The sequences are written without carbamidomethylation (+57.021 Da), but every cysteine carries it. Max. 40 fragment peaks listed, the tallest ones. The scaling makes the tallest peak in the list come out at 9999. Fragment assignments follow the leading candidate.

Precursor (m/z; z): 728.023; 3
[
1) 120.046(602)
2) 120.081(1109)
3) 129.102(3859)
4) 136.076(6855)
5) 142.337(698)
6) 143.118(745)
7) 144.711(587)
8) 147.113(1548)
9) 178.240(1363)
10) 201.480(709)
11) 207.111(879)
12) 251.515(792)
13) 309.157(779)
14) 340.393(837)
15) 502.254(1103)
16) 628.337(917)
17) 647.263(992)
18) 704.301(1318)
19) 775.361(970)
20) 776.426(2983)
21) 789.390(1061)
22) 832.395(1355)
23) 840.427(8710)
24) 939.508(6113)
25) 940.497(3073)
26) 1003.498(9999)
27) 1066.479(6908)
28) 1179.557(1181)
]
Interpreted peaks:
120.081	immonium F
129.102	y1-H2O
136.076	immonium Y
147.113	y1
207.111	a2
502.254	y9(2+)
647.263	PEYGAE internal
776.426	y8-CH4SO
840.427	y8
1003.498	y9
1066.479	b10
1179.557	b11
Sequences that fit:
* SFKPEYGAEGIYGGYM[Oxidation]LGVK - possible, 60%

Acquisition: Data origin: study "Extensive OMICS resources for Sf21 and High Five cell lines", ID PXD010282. Organisms in this study: Spodoptera frugiperda and Trichoplusia ni. Sample conditions: strain: High Five; material: cells; extract: tryptic peptides, high pH reversed-phase prefractionated; method: MaxQuant Andromeda peak list, HCD FTMS. enzyme=trypsin. Fragment m/z values are singly charged equivalents where a charge could be assigned, and as recorded otherwise.